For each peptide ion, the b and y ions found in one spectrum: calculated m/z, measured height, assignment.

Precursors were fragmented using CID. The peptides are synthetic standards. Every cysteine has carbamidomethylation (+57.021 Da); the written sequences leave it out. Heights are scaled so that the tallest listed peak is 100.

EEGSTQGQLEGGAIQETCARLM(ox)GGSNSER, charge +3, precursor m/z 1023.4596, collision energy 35
561.770	3	y10^2
597.288	6	y11^2
632.252	2	b6
677.304	7	y12^2
706.311	6	y7
727.827	15	y13^2
792.349	15	y14^2
817.332	2	b8
853.347	3	y8
856.378	34	y15^2
912.920	25	y16^2
930.416	6	b9
948.439	15	y17^2
966.431	5	y9
976.949	20	y18^2
1005.460	92	y19^2
1051.974	2	b20^2
1059.459	4	b10
1069.981	66	y20^2
1108.516	4	b21^2
1116.480	3	b11
1122.532	1	y10
1126.523	68	y21^2
1173.502	5	b12
1182.034	7	b22^2
1190.553	15	y22^2
1193.569	1	y11
1210.544	10	b23^2
1219.063	100	y23^2
1239.055	1	b24^2
1244.539	2	b13
1283.093	22	y24^2
1333.616	14	y25^2
1339.593	3	b26^2
1357.623	3	b14
1377.132	4	y26^2
1405.643	9	y27^2
1447.630	1	b28^2
1485.682	1	b15

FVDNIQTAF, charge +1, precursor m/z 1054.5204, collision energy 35
362.171	2	b3
466.230	9	y4
476.214	4	b4
579.314	1	y5
589.298	25	b5
717.357	17	b6
808.384	2	y7
818.404	18	b7
889.441	100	b8
907.452	2	y8

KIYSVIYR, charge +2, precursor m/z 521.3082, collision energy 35
175.119	3	y1
242.186	6	b2
338.182	5	y2
400.719	1	y6^2
405.250	4	b3
434.252	2	b7^2
451.266	20	y3
457.261	4	y7^2
492.282	4	b4
550.335	13	y4
591.350	7	b5
637.367	23	y5
704.434	3	b6
800.430	100	y6
867.497	4	b7
913.514	54	y7

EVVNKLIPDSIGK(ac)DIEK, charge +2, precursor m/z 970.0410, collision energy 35
389.239	2	y3
442.230	2	b4
447.276	1	b8^2
504.266	2	y4
570.325	3	b5
572.298	1	y10^2
674.372	1	y5
683.409	10	b6
731.393	6	y6
749.430	3	y13^2
775.925	1	b14^2
796.493	34	b7
806.451	5	y14^2
832.467	2	b15^2
844.477	1	y7
855.985	4	y15^2
896.988	3	b16^2
905.520	9	y16^2
931.509	18	y8
1008.572	6	b9
1046.536	2	y9
1095.604	1	b10
1143.589	100	y10
1208.688	2	b11
1256.673	25	y11
1369.757	17	y12
1435.816	1	b13
1497.852	2	y13
1550.842	4	b14
1663.927	1	b15
1792.969	1	b16

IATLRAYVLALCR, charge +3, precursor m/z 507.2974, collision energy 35
175.119	2	y1
185.128	15	b2
224.620	2	y3^2
260.139	11	y4^2
286.176	1	b3
316.681	41	y5^2
335.150	21	y2
366.215	7	y6^2
395.235	10	b7^2
444.769	43	b8^2
447.747	2	y7^2
448.234	75	y3
501.311	34	b9^2
519.271	81	y4
536.829	61	b10^2
555.361	3	b5
561.316	5	y9^2
593.371	12	b11^2
617.858	7	y10^2
626.398	2	b6
632.355	55	y5
668.382	100	y11^2
673.387	3	b12^2
703.900	10	y12^2
731.423	9	y6
789.462	7	b7
888.530	37	b8
1001.614	4	b9
1072.651	2	b10

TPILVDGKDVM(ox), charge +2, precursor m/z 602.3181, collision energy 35
199.108	7	b2
265.122	3	y2
312.192	25	b3
380.149	3	y3
425.276	33	b4
470.261	1	b9^2
503.268	9	y9^2
508.244	5	y4
519.795	4	b10^2
524.344	26	b5
551.794	22	y10^2
565.265	31	y5
639.371	18	b6
680.292	76	y6
696.393	1	b7
779.360	100	y7
824.488	2	b8
892.444	52	y8
939.515	5	b9
1005.529	14	y9
1038.583	24	b10

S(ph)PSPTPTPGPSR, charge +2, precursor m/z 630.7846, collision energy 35
265.058	16	b2
352.090	15	b3
356.193	2	y7^2
359.204	3	y3
406.717	4	y8^2
416.225	3	y4
455.243	19	y9^2
498.759	54	y10^2
513.278	100	y5
547.285	3	y11^2
550.191	20	b5
614.326	5	y6
711.378	51	y7
748.291	21	b7
812.426	3	y8
902.366	1	b9
909.479	47	y9
996.511	1	y10